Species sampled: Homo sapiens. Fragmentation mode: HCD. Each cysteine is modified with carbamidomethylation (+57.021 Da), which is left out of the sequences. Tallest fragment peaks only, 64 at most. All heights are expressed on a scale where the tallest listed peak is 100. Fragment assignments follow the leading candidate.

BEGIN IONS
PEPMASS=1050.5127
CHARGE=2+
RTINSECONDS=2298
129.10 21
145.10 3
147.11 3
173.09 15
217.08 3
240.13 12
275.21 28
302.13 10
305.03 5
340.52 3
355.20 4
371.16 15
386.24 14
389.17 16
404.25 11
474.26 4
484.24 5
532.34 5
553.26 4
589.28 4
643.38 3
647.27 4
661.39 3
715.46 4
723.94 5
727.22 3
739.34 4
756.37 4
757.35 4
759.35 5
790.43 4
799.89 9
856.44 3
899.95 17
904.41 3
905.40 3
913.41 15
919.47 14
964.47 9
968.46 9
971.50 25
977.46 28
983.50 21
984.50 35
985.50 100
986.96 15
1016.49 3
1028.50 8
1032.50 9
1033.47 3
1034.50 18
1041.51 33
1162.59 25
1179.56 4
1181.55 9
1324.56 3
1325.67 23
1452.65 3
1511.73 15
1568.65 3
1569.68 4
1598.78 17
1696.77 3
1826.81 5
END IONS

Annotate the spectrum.
1041.51 prec-H2O++
977.46 b16++
275.21 y2
1162.59 y9
1325.67 y10
129.10 y1-H2O
1034.50 y8
899.95 y14++
1598.78 y12
389.17 b4
1511.73 y11
371.16 b4-H2O
913.41 b15++
173.09 b2
919.47 y7
386.24 y3-H2O
404.25 y3
302.13 b3
968.46 b16-H2O++
1181.55 b10
799.89 y12++
964.47 y15++
532.34 y4
484.24 b5-H2O
790.43 y6
756.37 y11++
589.28 b6
757.35 b7-H2O
1696.77 b14
147.11 y1
643.38 y5-H2O
856.44 y13++
1016.49 y8-H2O
904.41 b15-H2O++
145.10 a2
661.39 y5
217.08 internal ES

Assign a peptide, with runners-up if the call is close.
TAESLSWYKDEEEKEKK
Assignment confidence: firm

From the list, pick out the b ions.
b2, b3, b4, b6, b10, b14, b15 and b16.